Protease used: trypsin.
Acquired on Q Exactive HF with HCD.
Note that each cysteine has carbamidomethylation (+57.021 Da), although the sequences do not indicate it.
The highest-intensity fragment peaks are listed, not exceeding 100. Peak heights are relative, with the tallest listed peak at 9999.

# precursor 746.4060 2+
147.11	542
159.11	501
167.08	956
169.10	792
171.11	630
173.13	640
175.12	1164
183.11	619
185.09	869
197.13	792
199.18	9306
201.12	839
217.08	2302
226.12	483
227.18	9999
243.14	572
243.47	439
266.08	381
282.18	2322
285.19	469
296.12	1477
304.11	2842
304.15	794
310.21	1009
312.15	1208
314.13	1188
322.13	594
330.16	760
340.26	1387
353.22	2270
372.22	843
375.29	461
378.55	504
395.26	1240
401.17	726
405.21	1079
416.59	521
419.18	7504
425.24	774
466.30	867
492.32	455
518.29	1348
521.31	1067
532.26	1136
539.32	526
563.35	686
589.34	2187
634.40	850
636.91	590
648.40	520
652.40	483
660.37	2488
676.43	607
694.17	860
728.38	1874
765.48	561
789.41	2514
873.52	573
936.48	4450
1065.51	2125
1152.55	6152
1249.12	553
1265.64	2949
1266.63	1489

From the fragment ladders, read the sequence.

Neutral precursor mass: 1490.797 Da, from m/z 746.4060 at charge 2+.

y fragments, read from the C-terminus, starting with one water and one proton (19.018):
y1 175.12: +156.10 = R
y3 405.21: +230.09 = a gap that may be E + T, or M + V (this step gives no order)
y4 518.29: +113.08 = L/I
y5 589.34: +71.05 = A
y6 660.37: +71.03 = A
y7 789.41: +129.04 = E
y8 936.48: +147.07 = F
y9 1065.51: +129.03 = E
y10 1152.55: +87.04 = S
y11 1265.64: +113.09 = L/I
Between the last y ion and the whole peptide (MH+): 226.16 = maybe L/I + L/I

Take a proton (1.007) as the start and read the b series from the N-terminus:
b2 227.18: +226.17 = maybe L/I + L/I
b3 340.26: +113.08 = L/I

Combined: <gap 226.17>LSEFEAAL<gap 230.09>R. These steps give only the mass of each gap. I and L are not distinguished.

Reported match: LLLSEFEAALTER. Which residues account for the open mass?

- LL: calculated 226.168, observed 226.17
- TE: calculated 230.090, observed 230.09
The peptide's calculated mass is 1490.798 Da.

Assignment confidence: 99%
Annotation: 175.12 y1 | 405.21 y3 | 518.29 y4 | 589.34 y5 | 660.37 y6 | 789.41 y7 | 936.48 y8 | 1065.51 y9 | 1152.55 y10 | 1265.64 y11 | 227.18 b2 | 340.26 b3 | 199.18 a2 | 173.13 LS-CO internal | 183.11 LS-H2O internal | 201.12 LS internal | 217.08 SE internal | 312.15 LSE-H2O internal | 330.16 LSE internal
Probable co-eluting peptide: LLPALASVPVLPSES, charge 2, m/z 746.93; its peaks: 322.13 y3 | 395.26 b4 | 419.18 y4 | 532.26 y5 | 728.38 y7 | 765.48 b8